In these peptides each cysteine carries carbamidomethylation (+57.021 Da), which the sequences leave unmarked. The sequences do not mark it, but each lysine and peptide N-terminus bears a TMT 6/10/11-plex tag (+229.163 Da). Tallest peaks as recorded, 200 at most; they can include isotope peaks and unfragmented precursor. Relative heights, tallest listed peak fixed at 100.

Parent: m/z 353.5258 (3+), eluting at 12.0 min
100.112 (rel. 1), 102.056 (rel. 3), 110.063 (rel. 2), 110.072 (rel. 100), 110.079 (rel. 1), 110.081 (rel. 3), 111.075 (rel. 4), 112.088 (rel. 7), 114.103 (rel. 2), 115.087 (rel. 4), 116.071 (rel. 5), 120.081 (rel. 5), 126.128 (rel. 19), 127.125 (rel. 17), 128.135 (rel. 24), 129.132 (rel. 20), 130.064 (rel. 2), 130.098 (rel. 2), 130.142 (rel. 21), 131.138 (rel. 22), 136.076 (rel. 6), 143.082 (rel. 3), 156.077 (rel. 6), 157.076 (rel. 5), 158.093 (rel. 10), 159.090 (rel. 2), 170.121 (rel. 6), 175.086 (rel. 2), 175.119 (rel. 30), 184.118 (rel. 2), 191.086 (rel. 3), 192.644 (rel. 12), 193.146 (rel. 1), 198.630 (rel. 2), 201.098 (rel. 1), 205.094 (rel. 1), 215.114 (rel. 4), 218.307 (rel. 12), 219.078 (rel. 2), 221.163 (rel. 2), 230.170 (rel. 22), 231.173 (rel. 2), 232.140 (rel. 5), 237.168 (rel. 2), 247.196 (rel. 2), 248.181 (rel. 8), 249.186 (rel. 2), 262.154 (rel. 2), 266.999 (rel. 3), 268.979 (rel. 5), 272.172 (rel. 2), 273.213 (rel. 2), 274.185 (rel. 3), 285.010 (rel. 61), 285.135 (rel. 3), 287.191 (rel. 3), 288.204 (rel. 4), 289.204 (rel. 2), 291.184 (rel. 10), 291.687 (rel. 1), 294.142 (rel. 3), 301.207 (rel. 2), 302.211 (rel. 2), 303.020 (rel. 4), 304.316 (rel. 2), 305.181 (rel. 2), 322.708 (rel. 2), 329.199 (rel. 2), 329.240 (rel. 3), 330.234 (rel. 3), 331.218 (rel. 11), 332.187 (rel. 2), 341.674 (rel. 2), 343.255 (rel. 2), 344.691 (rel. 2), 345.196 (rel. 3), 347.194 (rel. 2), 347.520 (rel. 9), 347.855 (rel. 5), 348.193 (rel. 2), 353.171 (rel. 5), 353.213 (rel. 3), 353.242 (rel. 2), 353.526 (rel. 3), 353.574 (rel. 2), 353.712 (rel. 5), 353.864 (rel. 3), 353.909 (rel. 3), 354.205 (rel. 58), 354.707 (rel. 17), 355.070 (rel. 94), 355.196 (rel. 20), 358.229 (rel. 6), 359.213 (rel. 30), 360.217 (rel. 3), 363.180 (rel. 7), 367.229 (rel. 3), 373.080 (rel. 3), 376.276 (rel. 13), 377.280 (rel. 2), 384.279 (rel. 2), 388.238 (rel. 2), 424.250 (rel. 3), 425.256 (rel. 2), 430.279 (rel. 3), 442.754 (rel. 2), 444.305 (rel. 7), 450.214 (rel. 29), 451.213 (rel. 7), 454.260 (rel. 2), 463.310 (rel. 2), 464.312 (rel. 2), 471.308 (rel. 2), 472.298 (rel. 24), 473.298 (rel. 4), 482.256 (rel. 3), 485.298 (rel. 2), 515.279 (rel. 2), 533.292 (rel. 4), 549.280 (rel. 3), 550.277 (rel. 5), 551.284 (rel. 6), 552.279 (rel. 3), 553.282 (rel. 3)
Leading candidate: ELHSMGR (0.98)
Modifications: only the fixed ones
Molecular formula: C41[13C]4H76N13[15N]O13S
Error: +1.3 ppm
Cleavages seen: 6 of 6
Neutral mass: 1057.556 Da
Order taken from the database: none
Peak assignments: 175.12 [y1+ +R], 232.14 [y2+ +G], 363.18 [y3+ +M], 450.21 [y4+ +S], 294.14 [y5++ +H], 359.21 [b1+ +E], 472.30 [b2+ +L], 305.18 [b3++ +H], 158.09 [y1-NH3+], 215.11 [y2-NH3+], 285.14 [y5-H2O++], 341.67 [y6-H2O++], 331.22 [a1+], 444.31 [a2+], 347.52 [precursor-H2O+++], 353.53 [precursor+++], 191.09 [int. SM-CO], 219.08 [int. SM], 102.06 [imm E], 110.07 [imm H], 112.09 [imm R-NH3], 230.17 [intact tag], 126.13 [tag reporter], 127.13 [tag reporter], 128.14 [tag reporter], 129.13 [tag reporter], 130.14 [tag reporter], 131.14 [tag reporter], 111.08 [imm H 13C], 231.17 [intact tag 13C], 347.86 [precursor-H2O+++ 13C], 348.19 [precursor-H2O+++ 13C2], 353.86 [precursor+++ 13C], 360.22 [b1+ 13C], 451.21 [y4+ 13C], 473.30 [b2+ 13C]

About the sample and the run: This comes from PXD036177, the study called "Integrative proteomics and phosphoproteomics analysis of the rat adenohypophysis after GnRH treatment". Material from Rattus norvegicus was analysed. The sample: material: adenohypophysis; multiplexed conditions: negative control and GnRH (gonadorelin) treated. The enzyme used for digestion was trypsin. Mass spectrometer Q Exactive HF, fragmentation HCD.